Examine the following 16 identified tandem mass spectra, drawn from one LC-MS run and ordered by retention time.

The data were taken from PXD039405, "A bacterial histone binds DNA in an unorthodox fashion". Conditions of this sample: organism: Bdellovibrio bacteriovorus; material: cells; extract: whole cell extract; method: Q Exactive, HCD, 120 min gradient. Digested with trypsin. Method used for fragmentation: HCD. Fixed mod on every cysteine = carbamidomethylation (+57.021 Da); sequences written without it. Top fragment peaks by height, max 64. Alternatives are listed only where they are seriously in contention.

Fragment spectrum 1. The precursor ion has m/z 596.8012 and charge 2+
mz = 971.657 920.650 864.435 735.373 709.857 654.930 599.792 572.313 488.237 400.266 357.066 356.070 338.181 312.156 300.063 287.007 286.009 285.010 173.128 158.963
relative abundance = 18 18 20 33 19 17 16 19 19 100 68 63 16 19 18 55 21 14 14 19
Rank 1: VTEQYGDPKR
Est. probability: 90%
Alternative assignments: -
Source protein: Formiminoglutamase (B9G79_10855, A0A1Z3N989)
Organism: Bdellovibrio bacteriovorus
Peaks accounted for:
| m/z | ion |
|---|---|
| 173.128 | a_2 |
| 312.156 | b_3-H2O |
| 400.266 | y_3 |
| 488.237 | y_8-NH3^2 |
| 572.313 | y_5 |
| 735.373 | y_6 |

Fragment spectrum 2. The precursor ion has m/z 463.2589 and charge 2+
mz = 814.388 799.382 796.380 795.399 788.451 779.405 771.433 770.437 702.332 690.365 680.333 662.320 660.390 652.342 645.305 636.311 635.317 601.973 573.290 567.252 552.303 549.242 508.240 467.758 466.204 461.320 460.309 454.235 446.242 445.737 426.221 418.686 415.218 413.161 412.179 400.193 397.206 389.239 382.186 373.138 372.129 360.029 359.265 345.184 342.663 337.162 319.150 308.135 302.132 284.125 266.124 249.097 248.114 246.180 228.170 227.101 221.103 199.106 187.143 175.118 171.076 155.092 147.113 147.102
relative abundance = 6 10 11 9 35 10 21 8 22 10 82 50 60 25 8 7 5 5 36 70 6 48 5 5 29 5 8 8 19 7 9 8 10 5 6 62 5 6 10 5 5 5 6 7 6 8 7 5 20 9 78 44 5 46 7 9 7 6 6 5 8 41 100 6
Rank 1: HQAETLVK
Est. probability: 99%
Alternative assignments: -
Source protein: Dihydroflavonol-4-reductase (dfrA, Q6MRE5)
Organism: Bdellovibrio bacteriovorus
Peaks accounted for:
| m/z | ion |
|---|---|
| 147.113 | y_1 |
| 228.170 | y_2-H2O |
| 246.180 | y_2 |
| 248.114 | b_2-H2O |
| 249.097 | b_2-NH3 |
| 266.124 | b_2 |
| 284.125 | b_5^2 |
| 302.132 | int(AET) |
| 319.150 | b_3-H2O |
| 337.162 | b_3 |
| 359.265 | y_3 |
| 415.218 | int(AETL) |
| 460.309 | y_4 |
| 466.204 | b_4 |
| 549.242 | b_5-H2O |
| 567.252 | b_5 |
| 652.342 | a_6 |
| 660.390 | y_6 |
| 662.320 | b_6-H2O |
| 680.333 | b_6 |
| 770.437 | y_7-H2O |
| 771.433 | y_7-NH3 |
| 779.405 | b_7 |
| 788.451 | y_7 |

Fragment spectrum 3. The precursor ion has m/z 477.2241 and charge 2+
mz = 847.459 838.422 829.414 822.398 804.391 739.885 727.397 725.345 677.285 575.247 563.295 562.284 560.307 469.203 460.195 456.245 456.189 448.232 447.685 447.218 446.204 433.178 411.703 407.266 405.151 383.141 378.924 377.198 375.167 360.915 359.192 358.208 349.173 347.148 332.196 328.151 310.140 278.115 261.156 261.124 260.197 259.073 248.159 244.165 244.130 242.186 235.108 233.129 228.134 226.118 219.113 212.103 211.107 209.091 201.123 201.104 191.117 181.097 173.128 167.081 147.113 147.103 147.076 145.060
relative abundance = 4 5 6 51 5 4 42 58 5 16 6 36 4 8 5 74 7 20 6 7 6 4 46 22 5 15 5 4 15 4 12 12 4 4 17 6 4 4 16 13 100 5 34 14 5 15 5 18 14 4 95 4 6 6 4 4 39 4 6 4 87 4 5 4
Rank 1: MPYNAETK
Est. probability: 99%
Alternative assignments: -
Source protein: Uncharacterized protein (B9G79_03155, A0A1Z3ND47)
Organism: Bdellovibrio bacteriovorus
Peaks accounted for:
| m/z | ion |
|---|---|
| 147.113 | y_1 |
| 201.104 | a_2 |
| 248.159 | y_2 |
| 359.192 | y_3-H2O |
| 375.167 | int(PYN) |
| 377.198 | y_3 |
| 411.703 | y_7^2 |
| 446.204 | int(PYNA) |
| 448.232 | y_4 |
| 562.284 | y_5 |
| 575.247 | int(PYNAE) |
| 725.345 | y_6 |
| 804.391 | y_7-H2O |
| 822.398 | y_7 |

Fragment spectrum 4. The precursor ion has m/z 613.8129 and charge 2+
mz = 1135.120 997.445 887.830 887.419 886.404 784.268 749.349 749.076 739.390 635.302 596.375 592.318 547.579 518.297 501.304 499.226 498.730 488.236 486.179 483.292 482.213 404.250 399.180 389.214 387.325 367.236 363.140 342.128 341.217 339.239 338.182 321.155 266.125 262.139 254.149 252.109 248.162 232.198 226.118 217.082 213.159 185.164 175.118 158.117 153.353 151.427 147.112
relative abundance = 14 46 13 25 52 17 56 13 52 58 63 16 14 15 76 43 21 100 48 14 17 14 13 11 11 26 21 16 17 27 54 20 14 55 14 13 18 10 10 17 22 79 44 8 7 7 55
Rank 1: VIQHNFPEDK
Est. probability: 99%
Alternative assignments: -
Source protein: R3H domain-containing protein (B9G79_00170, A0A1Z3N3Q2)
Organism: Bdellovibrio bacteriovorus
Peaks accounted for:
| m/z | ion |
|---|---|
| 147.112 | y_1 |
| 185.164 | a_2 |
| 213.159 | b_2 |
| 252.109 | int(HN) |
| 262.139 | y_2 |
| 266.125 | int(QH) |
| 341.217 | b_3 |
| 342.128 | int(PED) |
| 488.236 | y_4 |
| 498.730 | y_8-H2O^2 |
| 499.226 | y_8-NH3^2 |
| 592.318 | b_5 |
| 635.302 | y_5 |
| 739.390 | b_6 |
| 749.349 | y_6 |
| 886.404 | y_7 |

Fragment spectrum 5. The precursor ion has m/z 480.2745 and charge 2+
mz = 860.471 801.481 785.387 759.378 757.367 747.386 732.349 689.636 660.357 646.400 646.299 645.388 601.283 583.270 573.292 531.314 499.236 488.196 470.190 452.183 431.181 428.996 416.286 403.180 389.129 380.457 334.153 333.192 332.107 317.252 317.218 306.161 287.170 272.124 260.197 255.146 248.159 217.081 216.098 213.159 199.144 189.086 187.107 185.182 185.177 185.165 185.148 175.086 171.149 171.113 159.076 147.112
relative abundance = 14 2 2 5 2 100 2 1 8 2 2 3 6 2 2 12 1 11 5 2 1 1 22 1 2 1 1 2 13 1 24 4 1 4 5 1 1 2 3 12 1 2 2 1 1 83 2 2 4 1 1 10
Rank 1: VISEDVGLK
Est. probability: 99%
Alternative assignments: -
Source protein: Chaperonin GroEL (groEL, Q6MRI1)
Organism: Bdellovibrio bacteriovorus
Peaks accounted for:
| m/z | ion |
|---|---|
| 147.112 | y_1 |
| 171.113 | int(GL) |
| 185.165 | a_2 |
| 189.086 | int(SE-CO) |
| 213.159 | b_2 |
| 217.081 | int(SE) |
| 260.197 | y_2 |
| 272.124 | int(DVG) |
| 317.218 | y_3 |
| 332.107 | int(SED) |
| 416.286 | y_4 |
| 531.314 | y_5 |
| 660.357 | y_6 |
| 747.386 | y_7 |
| 860.471 | y_8 |

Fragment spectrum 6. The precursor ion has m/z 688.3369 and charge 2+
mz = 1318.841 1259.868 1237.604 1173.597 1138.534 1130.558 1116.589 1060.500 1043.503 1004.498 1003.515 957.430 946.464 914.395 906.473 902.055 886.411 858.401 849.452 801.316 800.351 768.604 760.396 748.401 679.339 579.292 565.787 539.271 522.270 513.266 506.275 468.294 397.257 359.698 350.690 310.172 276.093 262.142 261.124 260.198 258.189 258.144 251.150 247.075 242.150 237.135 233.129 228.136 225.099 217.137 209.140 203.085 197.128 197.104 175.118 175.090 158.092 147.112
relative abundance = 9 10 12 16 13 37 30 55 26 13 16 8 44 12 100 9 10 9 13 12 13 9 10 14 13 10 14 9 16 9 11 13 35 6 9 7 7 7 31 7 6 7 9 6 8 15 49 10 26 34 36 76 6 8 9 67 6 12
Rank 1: AMLNGEEYAHLK
Est. probability: 99%
Alternative assignments: -
Source protein: Integration host factor subunit alpha (ihfA, Q6MMJ0)
Organism: Bdellovibrio bacteriovorus
Peaks accounted for:
| m/z | ion |
|---|---|
| 147.112 | y_1 |
| 175.090 | a_2 |
| 203.085 | b_2 |
| 260.198 | y_2 |
| 397.257 | y_3 |
| 468.294 | y_4 |
| 679.339 | precursor-H2O^2 |
| 760.396 | y_6 |
| 946.464 | y_8 |
| 1060.500 | y_9 |
| 1173.597 | y_10 |

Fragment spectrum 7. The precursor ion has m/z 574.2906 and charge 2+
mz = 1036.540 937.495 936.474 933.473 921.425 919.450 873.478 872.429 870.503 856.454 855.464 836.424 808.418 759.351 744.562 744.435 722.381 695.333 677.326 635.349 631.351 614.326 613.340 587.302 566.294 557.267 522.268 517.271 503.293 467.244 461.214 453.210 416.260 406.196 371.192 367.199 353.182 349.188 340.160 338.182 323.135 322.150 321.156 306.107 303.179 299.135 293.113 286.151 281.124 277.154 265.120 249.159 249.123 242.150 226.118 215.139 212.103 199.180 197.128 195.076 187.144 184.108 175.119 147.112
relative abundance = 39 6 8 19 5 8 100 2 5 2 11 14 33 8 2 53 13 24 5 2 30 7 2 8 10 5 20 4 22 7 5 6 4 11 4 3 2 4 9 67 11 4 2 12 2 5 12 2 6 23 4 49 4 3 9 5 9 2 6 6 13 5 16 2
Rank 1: NPQIEIDYR
Est. probability: 99%
Alternative assignments: -
Source protein: Hydroxymethylbilane synthase (hemC, Q6MHU0)
Organism: Bdellovibrio bacteriovorus
Peaks accounted for:
| m/z | ion |
|---|---|
| 175.119 | y_1 |
| 184.108 | a_2 |
| 195.076 | b_2-NH3 |
| 212.103 | b_2 |
| 321.156 | y_2-NH3 |
| 322.150 | b_3-H2O |
| 323.135 | b_3-NH3 |
| 338.182 | y_2 |
| 340.160 | b_3 |
| 353.182 | int(QIE-H2O) |
| 371.192 | int(QIE) |
| 453.210 | y_3 |
| 517.271 | y_8^2 |
| 566.294 | y_4 |
| 677.326 | y_5-H2O |
| 695.333 | y_5 |
| 808.418 | y_6 |
| 919.450 | y_7-NH3 |
| 936.474 | y_7 |

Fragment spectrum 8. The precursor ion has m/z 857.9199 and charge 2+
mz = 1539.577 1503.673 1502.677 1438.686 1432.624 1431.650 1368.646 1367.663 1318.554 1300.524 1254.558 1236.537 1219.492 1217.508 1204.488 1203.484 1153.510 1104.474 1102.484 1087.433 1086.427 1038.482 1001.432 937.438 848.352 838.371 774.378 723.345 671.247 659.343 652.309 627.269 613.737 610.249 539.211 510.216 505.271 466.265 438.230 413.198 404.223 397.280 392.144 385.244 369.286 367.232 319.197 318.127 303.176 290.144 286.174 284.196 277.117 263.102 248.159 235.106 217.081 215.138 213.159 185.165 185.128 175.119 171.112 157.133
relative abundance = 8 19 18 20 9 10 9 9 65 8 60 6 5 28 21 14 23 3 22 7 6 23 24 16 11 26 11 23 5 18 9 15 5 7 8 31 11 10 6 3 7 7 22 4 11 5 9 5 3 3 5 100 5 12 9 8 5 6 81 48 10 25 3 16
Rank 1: IVAITDTYDAM[Oxidation]TTQR
Est. probability: 99%
Alternative assignments: -
Peaks accounted for:
| m/z | ion |
|---|---|
| 157.133 | int(AI-CO) |
| 171.112 | int(VA) |
| 175.119 | y_1 |
| 185.128 | int(AI) |
| 185.165 | a_2 |
| 213.159 | b_2 |
| 215.138 | int(IT) |
| 217.081 | int(TD) |
| 284.196 | b_3 |
| 286.174 | int(AIT) |
| 303.176 | y_2 |
| 318.127 | int(TDT) |
| 369.286 | a_4 |
| 385.244 | int(VAIT) |
| 397.280 | b_4 |
| 404.223 | y_3 |
| 505.271 | y_4 |
| 652.309 | y_5 |
| 659.343 | y_6-CH4SO |
| 723.345 | y_6 |
| 774.378 | y_7-CH4SO |
| 838.371 | y_7 |
| 937.438 | y_8-CH4SO |
| 1001.432 | y_8 |
| 1038.482 | y_9-CH4SO |
| 1102.484 | y_9 |
| 1153.510 | y_10-CH4SO |
| 1217.508 | y_10 |
| 1254.558 | y_11-CH4SO |
| 1318.554 | y_11 |
| 1431.650 | y_12 |
| 1438.686 | y_13-CH4SO |
| 1502.677 | y_13 |
| 1503.673 | y_13 isotope |

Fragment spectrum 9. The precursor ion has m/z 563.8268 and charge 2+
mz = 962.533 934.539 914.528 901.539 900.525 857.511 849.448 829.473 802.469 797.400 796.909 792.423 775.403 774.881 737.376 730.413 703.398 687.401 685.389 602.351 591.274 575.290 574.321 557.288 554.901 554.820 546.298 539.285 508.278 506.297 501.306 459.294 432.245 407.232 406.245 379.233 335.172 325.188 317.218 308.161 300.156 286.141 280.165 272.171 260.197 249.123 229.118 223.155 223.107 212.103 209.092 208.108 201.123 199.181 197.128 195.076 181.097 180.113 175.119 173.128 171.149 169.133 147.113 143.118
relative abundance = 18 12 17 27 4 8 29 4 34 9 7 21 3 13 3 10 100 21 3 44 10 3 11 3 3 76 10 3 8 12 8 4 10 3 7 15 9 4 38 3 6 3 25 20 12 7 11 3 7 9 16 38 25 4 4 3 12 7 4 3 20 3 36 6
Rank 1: QPVVTGLDGLK
Est. probability: 99%
Alternative assignments: -
Source protein: Oxidoreductase family protein (Bd1496, Q6MMX6)
Organism: Bdellovibrio bacteriovorus
Peaks accounted for:
| m/z | ion |
|---|---|
| 147.113 | y_1 |
| 169.133 | int(PV-CO) |
| 173.128 | int(VT-CO) |
| 197.128 | int(PV) |
| 201.123 | int(VT) |
| 208.108 | b_2-H2O |
| 209.092 | b_2-NH3 |
| 229.118 | int(LD) |
| 260.197 | y_2 |
| 286.141 | int(GLD) |
| 308.161 | b_3-NH3 |
| 317.218 | y_3 |
| 325.188 | b_3 |
| 406.245 | b_4-H2O |
| 407.232 | b_4-NH3 |
| 432.245 | y_4 |
| 508.278 | b_5-NH3 |
| 554.820 | precursor-H2O^2 |
| 602.351 | y_6 |
| 685.389 | y_7-H2O |
| 703.398 | y_7 |
| 792.423 | b_8-H2O |
| 802.469 | y_8 |
| 849.448 | b_9-H2O |
| 901.539 | y_9 |
| 962.533 | b_10-H2O |

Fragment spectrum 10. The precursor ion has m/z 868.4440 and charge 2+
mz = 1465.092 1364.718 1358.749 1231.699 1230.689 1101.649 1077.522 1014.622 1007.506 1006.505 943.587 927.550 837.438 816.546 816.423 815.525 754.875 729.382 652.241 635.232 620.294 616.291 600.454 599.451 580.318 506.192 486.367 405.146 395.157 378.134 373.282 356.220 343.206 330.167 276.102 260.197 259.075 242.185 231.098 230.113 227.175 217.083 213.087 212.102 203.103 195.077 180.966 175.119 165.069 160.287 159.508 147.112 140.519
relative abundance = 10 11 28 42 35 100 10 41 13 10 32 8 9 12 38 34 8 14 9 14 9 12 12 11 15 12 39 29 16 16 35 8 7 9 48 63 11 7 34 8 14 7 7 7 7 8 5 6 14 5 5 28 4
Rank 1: TEM[Oxidation]QESAQSEILILK
Est. probability: 99%
Alternative assignments: -
Source protein: Uncharacterized protein (B9G79_14770, A0A1Z3NBB9)
Organism: Bdellovibrio bacteriovorus
Peaks accounted for:
| m/z | ion |
|---|---|
| 147.112 | y_1 |
| 203.103 | a_2 |
| 213.087 | b_2-H2O |
| 217.083 | int(ES) |
| 227.175 | int(IL) |
| 231.098 | b_2 |
| 242.185 | y_2-H2O |
| 260.197 | y_2 |
| 276.102 | int(M[Oxidation]Q) |
| 330.167 | int(SEI) |
| 356.220 | int(EIL) |
| 373.282 | y_3 |
| 378.134 | b_3 |
| 405.146 | int(EM[Oxidation]Q) |
| 486.367 | y_4 |
| 506.192 | b_4 |
| 599.451 | y_5 |
| 635.232 | b_5 |
| 815.525 | y_7 |
| 943.587 | y_8 |
| 1014.622 | y_9 |
| 1101.649 | y_10 |
| 1230.689 | y_11 |
| 1231.699 | y_11 isotope |
| 1358.749 | y_12 |

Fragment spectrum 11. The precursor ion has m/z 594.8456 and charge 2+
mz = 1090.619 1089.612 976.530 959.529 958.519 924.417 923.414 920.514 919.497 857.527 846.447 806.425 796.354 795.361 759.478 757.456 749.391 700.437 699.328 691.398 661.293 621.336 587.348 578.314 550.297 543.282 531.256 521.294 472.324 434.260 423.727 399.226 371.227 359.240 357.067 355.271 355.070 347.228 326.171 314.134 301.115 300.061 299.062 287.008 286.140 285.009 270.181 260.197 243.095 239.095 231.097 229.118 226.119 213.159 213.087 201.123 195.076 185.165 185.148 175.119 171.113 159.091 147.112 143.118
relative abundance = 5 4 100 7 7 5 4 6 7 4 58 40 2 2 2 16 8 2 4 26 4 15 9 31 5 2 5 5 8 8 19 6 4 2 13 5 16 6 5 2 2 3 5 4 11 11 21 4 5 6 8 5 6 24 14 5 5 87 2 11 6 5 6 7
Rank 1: VIGLDIGSSSIK
Est. probability: 99%
Alternative assignments: -
Source protein: Fimbrial assembly protein (B9G79_14200, A0A1Z3NB14)
Organism: Bdellovibrio bacteriovorus
Peaks accounted for:
| m/z | ion |
|---|---|
| 143.118 | int(IG-CO) |
| 147.112 | y_1 |
| 171.113 | int(IG) |
| 185.165 | a_2 |
| 201.123 | int(SI) |
| 213.159 | b_2 |
| 229.118 | int(LD) |
| 260.197 | y_2 |
| 270.181 | b_3 |
| 286.140 | int(GLD) |
| 347.228 | y_3 |
| 399.226 | int(IGLD) |
| 434.260 | y_4 |
| 521.294 | y_5 |
| 578.314 | y_6 |
| 691.398 | y_7 |
| 806.425 | y_8 |
| 958.519 | y_10-H2O |
| 959.529 | y_10-H2O isotope |
| 976.530 | y_10 |
| 1089.612 | y_11 |
| 1090.619 | y_11 isotope |

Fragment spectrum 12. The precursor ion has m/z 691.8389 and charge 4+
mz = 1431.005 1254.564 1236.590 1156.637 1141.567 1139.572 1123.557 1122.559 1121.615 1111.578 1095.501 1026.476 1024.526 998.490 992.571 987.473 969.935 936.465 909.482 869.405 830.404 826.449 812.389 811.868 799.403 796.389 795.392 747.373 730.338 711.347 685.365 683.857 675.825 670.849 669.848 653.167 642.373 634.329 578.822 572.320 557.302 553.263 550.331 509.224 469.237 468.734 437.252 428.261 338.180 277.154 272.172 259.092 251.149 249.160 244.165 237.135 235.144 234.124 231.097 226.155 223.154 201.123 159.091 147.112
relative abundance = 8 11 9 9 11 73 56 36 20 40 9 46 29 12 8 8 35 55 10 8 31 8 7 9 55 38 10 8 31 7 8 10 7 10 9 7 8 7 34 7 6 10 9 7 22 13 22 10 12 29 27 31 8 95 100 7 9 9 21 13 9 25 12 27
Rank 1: LYVTVHISDDEAADIWHNQEGVPR
Est. probability: 99%
Alternative assignments: -
Source protein: Alanine--tRNA ligase (alaS, P61698)
Organism: Bdellovibrio bacteriovorus
Peaks accounted for:
| m/z | ion |
|---|---|
| 159.091 | immonium W |
| 249.160 | a_2 |
| 272.172 | y_2 |
| 277.154 | b_2 |
| 338.180 | int(TVH) |
| 428.261 | y_4 |
| 437.252 | int(VTVH) |
| 468.734 | y_8^2 |
| 553.263 | y_9-NH3^2 |
| 557.302 | y_5 |
| 675.825 | y_11^2 |
| 685.365 | y_6 |
| 711.347 | y_12^2 |
| 730.338 | y_19^3 |
| 799.403 | y_7 |
| 936.465 | y_8 |
| 969.935 | y_17^2 |
| 1026.476 | y_18^2 |
| 1095.501 | b_19-H2O^2 |
| 1122.559 | y_9 |

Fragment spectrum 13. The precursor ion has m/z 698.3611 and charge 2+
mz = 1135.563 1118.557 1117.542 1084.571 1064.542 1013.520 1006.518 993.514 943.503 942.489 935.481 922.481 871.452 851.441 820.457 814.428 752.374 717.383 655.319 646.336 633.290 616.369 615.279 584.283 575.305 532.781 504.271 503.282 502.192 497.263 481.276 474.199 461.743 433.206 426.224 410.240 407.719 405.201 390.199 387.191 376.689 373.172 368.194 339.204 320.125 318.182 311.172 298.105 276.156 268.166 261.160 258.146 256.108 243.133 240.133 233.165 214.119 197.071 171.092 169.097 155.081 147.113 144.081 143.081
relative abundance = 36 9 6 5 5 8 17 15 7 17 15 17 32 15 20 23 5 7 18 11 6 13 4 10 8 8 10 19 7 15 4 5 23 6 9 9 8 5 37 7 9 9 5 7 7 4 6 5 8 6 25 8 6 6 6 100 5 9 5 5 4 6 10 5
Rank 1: FIEADGFLINEK
Est. probability: 99%
Alternative assignments: -
Source protein: Putative UDP-N-acetylglucosamine-2-epimerase NeuC (neuC, Q6MMF3)
Organism: Bdellovibrio bacteriovorus
Peaks accounted for:
| m/z | ion |
|---|---|
| 147.113 | y_1 |
| 233.165 | a_2 |
| 243.133 | int(IE) |
| 258.146 | y_2-H2O |
| 261.160 | b_2 |
| 276.156 | y_2 |
| 318.182 | int(GFL) |
| 320.125 | int(DGF) |
| 373.172 | y_3-NH3 |
| 390.199 | b_3 |
| 433.206 | int(DGFL) |
| 503.282 | y_4 |
| 615.279 | b_6-H2O |
| 616.369 | y_5 |
| 633.290 | b_6 |
| 820.457 | y_7 |
| 935.481 | y_8 |
| 1006.518 | b_9 |
| 1117.542 | y_10-H2O |
| 1135.563 | y_10 |

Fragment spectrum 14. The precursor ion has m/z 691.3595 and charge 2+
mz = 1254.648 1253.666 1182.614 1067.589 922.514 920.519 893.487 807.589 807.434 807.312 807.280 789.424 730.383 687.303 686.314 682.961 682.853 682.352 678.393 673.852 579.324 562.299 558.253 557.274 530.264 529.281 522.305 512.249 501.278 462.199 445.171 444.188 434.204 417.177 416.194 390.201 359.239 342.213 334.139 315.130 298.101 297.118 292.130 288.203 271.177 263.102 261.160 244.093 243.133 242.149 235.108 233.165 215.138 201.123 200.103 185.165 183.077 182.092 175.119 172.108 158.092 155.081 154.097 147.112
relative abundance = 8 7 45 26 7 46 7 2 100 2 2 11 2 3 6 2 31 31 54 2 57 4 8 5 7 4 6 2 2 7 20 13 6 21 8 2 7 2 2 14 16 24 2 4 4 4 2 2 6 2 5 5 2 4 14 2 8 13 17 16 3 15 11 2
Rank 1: QADFIEVGYALR
Est. probability: 99%
Alternative assignments: -
Source protein: Type II secretion system protein J (B9G79_10925, A0A1Z3N997)
Organism: Bdellovibrio bacteriovorus
Peaks accounted for:
| m/z | ion |
|---|---|
| 158.092 | y_1-NH3 |
| 172.108 | a_2 |
| 175.119 | y_1 |
| 182.092 | b_2-H2O |
| 183.077 | b_2-NH3 |
| 200.103 | b_2 |
| 215.138 | int(IE-CO) |
| 233.165 | int(FI-CO) |
| 235.108 | int(YA) |
| 243.133 | int(IE) |
| 261.160 | int(FI) |
| 263.102 | int(DF) |
| 271.177 | y_2-NH3 |
| 288.203 | y_2 |
| 292.130 | int(GYA) |
| 297.118 | b_3-H2O |
| 298.101 | b_3-NH3 |
| 315.130 | b_3 |
| 334.139 | int(ADF) |
| 342.213 | y_3-NH3 |
| 359.239 | y_3 |
| 390.201 | int(FIE) |
| 434.204 | a_4 |
| 444.188 | b_4-H2O |
| 445.171 | b_4-NH3 |
| 462.199 | b_4 |
| 522.305 | y_4 |
| 557.274 | b_5-H2O |
| 558.253 | b_5-NH3 |
| 562.299 | y_5-NH3 |
| 579.324 | y_5 |
| 678.393 | y_6 |
| 682.352 | precursor-H2O^2 |
| 682.853 | precursor-H2O^2 isotope |
| 686.314 | b_6-H2O |
| 687.303 | b_6-NH3 |
| 789.424 | y_7-H2O |
| 807.434 | y_7 |
| 920.519 | y_8 |
| 1067.589 | y_9 |
| 1182.614 | y_10 |

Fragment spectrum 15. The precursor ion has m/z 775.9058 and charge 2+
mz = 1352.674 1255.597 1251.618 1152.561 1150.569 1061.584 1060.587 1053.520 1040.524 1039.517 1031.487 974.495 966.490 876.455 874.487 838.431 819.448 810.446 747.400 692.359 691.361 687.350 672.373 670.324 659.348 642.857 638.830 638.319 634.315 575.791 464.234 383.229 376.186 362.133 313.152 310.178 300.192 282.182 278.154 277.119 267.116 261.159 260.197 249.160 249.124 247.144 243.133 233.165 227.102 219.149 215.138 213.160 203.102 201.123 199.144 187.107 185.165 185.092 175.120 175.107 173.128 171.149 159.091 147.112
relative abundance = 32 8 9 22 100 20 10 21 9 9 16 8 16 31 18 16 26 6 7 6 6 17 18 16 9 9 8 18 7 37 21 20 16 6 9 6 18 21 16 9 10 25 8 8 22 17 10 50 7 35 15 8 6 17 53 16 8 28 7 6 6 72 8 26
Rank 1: VVTTPSQFNLWMK
Est. probability: 99%
Alternative assignments: -
Source protein: SCP domain-containing protein (B9G79_05455, A0A1Z3N6G0)
Organism: Bdellovibrio bacteriovorus
Peaks accounted for:
| m/z | ion |
|---|---|
| 147.112 | y_1 |
| 159.091 | immonium W |
| 171.149 | a_2 |
| 173.128 | int(VT-CO) |
| 175.107 | int(TT-CO) |
| 185.092 | int(PS) |
| 199.144 | b_2 |
| 201.123 | int(VT) |
| 203.102 | int(TT) |
| 278.154 | y_2 |
| 282.182 | b_3-H2O |
| 300.192 | b_3 |
| 313.152 | int(PSQ) |
| 383.229 | b_4-H2O |
| 464.234 | y_3 |
| 575.791 | y_9^2 |
| 687.350 | int(PSQFNL) |
| 691.361 | y_5 |
| 838.431 | y_6 |
| 966.490 | y_7 |
| 974.495 | b_9 |
| 1053.520 | y_8 |
| 1150.569 | y_9 |
| 1251.618 | y_10 |
| 1352.674 | y_11 |

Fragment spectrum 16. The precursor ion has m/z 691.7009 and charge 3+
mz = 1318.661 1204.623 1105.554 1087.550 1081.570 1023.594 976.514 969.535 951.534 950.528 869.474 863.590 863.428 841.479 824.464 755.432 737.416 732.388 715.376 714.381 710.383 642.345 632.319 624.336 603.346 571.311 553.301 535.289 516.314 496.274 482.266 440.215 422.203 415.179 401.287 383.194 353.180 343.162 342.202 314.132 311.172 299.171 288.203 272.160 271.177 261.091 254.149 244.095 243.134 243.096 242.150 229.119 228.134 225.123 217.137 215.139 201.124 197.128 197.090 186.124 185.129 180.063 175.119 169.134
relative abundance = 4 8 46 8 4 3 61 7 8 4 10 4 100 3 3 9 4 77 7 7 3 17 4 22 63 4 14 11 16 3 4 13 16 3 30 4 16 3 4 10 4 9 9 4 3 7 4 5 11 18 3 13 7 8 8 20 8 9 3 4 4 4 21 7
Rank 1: ELQSLALNVELMESDILR
Est. probability: 99%
Alternative assignments: -
Source protein: DNA-directed RNA polymerase subunit beta (rpoB, Q6MJ09)
Organism: Bdellovibrio bacteriovorus
Peaks accounted for:
| m/z | ion |
|---|---|
| 175.119 | y_1 |
| 185.129 | int(LA) |
| 201.124 | int(SL) |
| 215.139 | a_2 |
| 225.123 | b_2-H2O |
| 228.134 | int(LN) |
| 229.119 | int(VE) |
| 242.150 | int(LQ) |
| 243.134 | b_2 |
| 254.149 | int(SLA-H2O) |
| 261.091 | int(ME) |
| 271.177 | y_2-NH3 |
| 272.160 | int(SLA) |
| 288.203 | y_2 |
| 299.171 | int(ALN) |
| 342.202 | int(VEL) |
| 343.162 | int(NVE) |
| 353.180 | b_3-H2O |
| 401.287 | y_3 |
| 440.215 | b_4-H2O |
| 516.314 | y_4 |
| 553.301 | b_5-H2O |
| 571.311 | b_5 |
| 603.346 | y_5 |
| 624.336 | b_6-H2O |
| 642.345 | b_6 |
| 714.381 | y_6-H2O |
| 732.388 | y_6 |
| 737.416 | b_7-H2O |
| 755.432 | b_7 |
| 841.479 | a_8 |
| 863.428 | y_7 |
| 869.474 | b_8 |
| 950.528 | b_9-H2O |
| 976.514 | y_8 |
| 1087.550 | y_9-H2O |
| 1105.554 | y_9 |
| 1204.623 | y_10 |
| 1318.661 | y_11 |